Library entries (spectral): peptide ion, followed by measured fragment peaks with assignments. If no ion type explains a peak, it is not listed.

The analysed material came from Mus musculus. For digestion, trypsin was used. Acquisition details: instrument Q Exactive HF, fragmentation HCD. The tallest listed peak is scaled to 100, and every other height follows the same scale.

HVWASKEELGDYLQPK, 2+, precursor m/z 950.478
129.102 ... 39 [y1-H2O]
130.085 ... 13 [y1-NH3]
136.075 ... 14 [imm Y]
147.112 ... 53 [y1]
159.090 ... 6 [imm W]
209.139 ... 100 [a2]
226.153 ... 11 [y2-H2O]
237.134 ... 85 [b2]
244.164 ... 80 [y2]
249.159 ... 14 [int YL-CO]
277.154 ... 50 [int YL]
300.155 ... 12 [int ELG]
354.213 ... 9 [y3-H2O]
355.200 ... 11 [y3-NH3]
405.201 ... 12 [b3-H2O]
423.211 ... 9 [b3]
648.367 ... 6 [y5]
820.405 ... 6 [y7]
1062.547 ... 11 [y9]
1191.590 ... 13 [y10]
1477.762 ... 8 [y13]
1663.824 ... 24 [y14]
Conf.: near certain, 99%

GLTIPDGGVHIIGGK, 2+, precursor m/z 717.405
129.102 ... 67 [y1-H2O]
130.086 ... 21 [y1-NH3]
143.117 ... 38 [a2]
147.113 ... 24 [y1]
171.112 ... 41 [b2]
204.134 ... 5 [y2]
228.134 ... 11 [int IGG]
244.165 ... 6 [a3]
254.149 ... 100 [b3-H2O]
261.155 ... 17 [y3]
272.159 ... 78 [b3]
367.234 ... 12 [b4-H2O]
374.237 ... 6 [y4]
426.201 ... 5 [int PDGGV]
525.291 ... 16 [y11(2+)]
563.258 ... 25 [int PDGGVH]
624.379 ... 17 [y6]
837.495 ... 13 [y9]
952.520 ... 6 [y10]
1031.569 ... 5 [y11-H2O]
1049.571 ... 90 [y11]
Conf.: near certain, 99%